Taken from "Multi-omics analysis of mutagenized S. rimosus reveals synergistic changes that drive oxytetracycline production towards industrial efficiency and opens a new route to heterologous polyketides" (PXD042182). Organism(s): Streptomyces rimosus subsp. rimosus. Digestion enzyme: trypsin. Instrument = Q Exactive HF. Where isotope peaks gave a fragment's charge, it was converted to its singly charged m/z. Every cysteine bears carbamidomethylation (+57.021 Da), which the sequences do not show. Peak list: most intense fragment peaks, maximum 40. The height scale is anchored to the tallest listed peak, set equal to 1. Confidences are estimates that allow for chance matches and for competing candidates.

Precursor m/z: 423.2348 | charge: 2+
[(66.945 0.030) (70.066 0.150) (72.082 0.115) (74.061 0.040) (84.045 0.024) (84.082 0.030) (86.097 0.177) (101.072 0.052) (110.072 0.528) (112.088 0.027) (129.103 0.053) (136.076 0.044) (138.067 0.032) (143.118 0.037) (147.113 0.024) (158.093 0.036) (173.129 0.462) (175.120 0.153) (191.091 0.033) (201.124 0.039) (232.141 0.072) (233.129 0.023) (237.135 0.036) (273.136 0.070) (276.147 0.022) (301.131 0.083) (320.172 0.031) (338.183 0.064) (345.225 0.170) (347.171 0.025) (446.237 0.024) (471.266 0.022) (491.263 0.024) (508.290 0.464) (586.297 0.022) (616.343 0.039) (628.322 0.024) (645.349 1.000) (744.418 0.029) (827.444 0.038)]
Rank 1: TVHYGIR, confident, 99%
Error: -0.6 ppm | Intensity explained: 83% | Cleavages seen: 5 of 6 | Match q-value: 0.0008 | Protein: Transketolase (tkt, A0ABY3Z9W4) | Position in protein: 428-434 | Neutral mass: 844.455 Da
Peak annotations:
[(66.945 0.030)[?] (70.066 0.150)[?] (72.082 0.115)[Imm-V] (74.061 0.040)[a(1)] (84.045 0.024)[?] (84.082 0.030)[?] (86.097 0.177)[Imm-L/I] (101.072 0.052)[?] (110.072 0.528)[Imm-H] (112.088 0.027)[Imm-R-NH3] (129.103 0.053)[?] (136.076 0.044)[Imm-Y] (138.067 0.032)[?] (143.118 0.037)[?] (147.113 0.024)[?] (158.093 0.036)[y(1)-NH3] (173.129 0.462)[a(2)] (175.120 0.153)[y(1)] (191.091 0.033)[?] (201.124 0.039)[b(2)] (232.141 0.072)[?] (233.129 0.023)[?] (237.135 0.036)[int VH] (273.136 0.070)[int HY-CO] (276.147 0.022)[?] (301.131 0.083)[int HY] (320.172 0.031)[b(3)-H2O] (338.183 0.064)[b(3)] (345.225 0.170)[y(3)] (347.171 0.025)[?] (446.237 0.024)[?] (471.266 0.022)[?] (491.263 0.024)[y(4)-NH3] (508.290 0.464)[y(4)] (586.297 0.022)[?] (616.343 0.039)[?] (628.322 0.024)[y(5)-NH3] (645.349 1.000)[y(5)] (744.418 0.029)[y(6)] (827.444 0.038)[?]]